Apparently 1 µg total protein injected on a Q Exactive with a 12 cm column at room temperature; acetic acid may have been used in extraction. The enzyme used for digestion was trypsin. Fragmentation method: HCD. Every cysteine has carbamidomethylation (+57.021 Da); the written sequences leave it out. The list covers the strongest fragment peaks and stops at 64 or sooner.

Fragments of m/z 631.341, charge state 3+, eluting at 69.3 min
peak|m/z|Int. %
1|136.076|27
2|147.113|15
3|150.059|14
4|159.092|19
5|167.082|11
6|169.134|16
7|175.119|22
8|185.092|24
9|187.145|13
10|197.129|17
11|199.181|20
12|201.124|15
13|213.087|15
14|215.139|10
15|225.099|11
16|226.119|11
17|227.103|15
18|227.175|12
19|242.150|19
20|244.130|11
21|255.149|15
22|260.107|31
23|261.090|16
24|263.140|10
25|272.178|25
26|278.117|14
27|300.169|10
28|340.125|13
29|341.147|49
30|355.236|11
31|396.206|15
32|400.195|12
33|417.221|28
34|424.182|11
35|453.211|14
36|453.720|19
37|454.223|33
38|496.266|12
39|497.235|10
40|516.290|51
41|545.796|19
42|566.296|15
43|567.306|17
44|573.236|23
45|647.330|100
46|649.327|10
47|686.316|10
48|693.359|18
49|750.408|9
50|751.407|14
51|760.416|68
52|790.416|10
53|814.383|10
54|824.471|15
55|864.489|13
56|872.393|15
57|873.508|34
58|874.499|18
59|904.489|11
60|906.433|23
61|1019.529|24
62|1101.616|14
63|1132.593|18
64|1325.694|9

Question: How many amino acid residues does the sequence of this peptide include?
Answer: Length: 16 residues.

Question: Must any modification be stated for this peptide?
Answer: Modifications to report: none.

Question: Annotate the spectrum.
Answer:
| m/z | ion |
|---|---|
| 647.330 | y5 |
| 760.416 | y6 |
| 516.290 | y4 |
| 341.147 | b3 |
| 873.508 | y7 |
| 417.221 | y3 |
| 1019.529 | b9 |
| 185.092 | a2 |
| 906.433 | b8 |
| 175.119 | y1 |
| 199.181 | internal-LI-CO |
| 453.720 | b8²⁺ |
| 242.150 | internal-QL |
| 1132.593 | b10 |
| 567.306 | b5 |
| 213.087 | b2 |
| 201.124 | internal-IS |
| 396.206 | b7²⁺ |
| 453.211 | internal-ISHD |
| 1101.616 | y9 |
| 340.125 | internal-SHD |
| 227.175 | internal-LI |
| 400.195 | y3-NH3 |
| 226.119 | internal-PQ |
| 355.236 | internal-QLI |
| 225.099 | internal-SH |
| 1325.694 | y11 |

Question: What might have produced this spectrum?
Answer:
1. DPQLISHDILIMVNQR: 99%